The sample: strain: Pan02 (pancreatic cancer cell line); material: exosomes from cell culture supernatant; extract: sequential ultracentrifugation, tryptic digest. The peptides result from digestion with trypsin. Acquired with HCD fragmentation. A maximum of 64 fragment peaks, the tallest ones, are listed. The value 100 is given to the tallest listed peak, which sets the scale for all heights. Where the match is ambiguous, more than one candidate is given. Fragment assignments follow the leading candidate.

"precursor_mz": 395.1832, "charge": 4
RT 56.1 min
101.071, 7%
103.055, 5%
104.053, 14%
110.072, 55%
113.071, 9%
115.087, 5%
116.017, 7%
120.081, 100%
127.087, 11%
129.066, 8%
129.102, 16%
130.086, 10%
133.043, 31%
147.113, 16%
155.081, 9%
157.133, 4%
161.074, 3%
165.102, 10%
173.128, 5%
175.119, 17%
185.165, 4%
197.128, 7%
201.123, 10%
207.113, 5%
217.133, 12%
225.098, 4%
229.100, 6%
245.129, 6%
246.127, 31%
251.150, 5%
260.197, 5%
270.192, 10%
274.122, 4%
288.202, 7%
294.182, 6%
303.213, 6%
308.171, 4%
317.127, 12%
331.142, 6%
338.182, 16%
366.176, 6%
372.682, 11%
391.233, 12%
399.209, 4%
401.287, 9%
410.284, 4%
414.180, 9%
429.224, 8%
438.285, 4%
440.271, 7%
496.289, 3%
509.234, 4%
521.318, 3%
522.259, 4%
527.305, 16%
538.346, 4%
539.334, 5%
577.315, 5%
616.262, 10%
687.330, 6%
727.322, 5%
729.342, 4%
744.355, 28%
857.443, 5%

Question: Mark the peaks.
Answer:
147.11 → y1
303.21 → y2
440.27 → y3
527.31 → y4
687.33 → y5
744.36 → y6
372.68 → y6 2+
857.44 → y7
429.22 → y7 2+
509.23 → y8 2+
129.07 → b2
317.13 → b4
414.18 → b5
129.10 → y1-H2O
130.09 → y1-NH3
727.32 → y6-NH3
101.07 → a2
127.09 → int GP-CO
155.08 → int GP
217.13 → int PF-CO
225.10 → int SH
245.13 → int PF
246.13 → int C[Carbamidomethyl]L-CO
274.12 → int C[Carbamidomethyl]L
331.14 → int C[Carbamidomethyl]LG
104.05 → M immonium
110.07 → H immonium
120.08 → F immonium
133.04 → C(cam) immonium

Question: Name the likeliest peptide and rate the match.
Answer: AGMGPFC[Carbamidomethyl]LGC[Carbamidomethyl]SHRK
Estimated confidence: 99%
Alternatives: none close

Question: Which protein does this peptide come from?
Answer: DNA dC->dU-editing enzyme APOBEC-3 (Apobec3, Q99J72, Mus musculus), residues 10 to 23.

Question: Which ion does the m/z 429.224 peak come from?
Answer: m/z 429.224, ion y7 2+, the last 7 residues (LGCSHRK), charge 2+.

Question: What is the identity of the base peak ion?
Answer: Peak at m/z 120.081, assigned F immonium: the immonium ion of phenylalanine.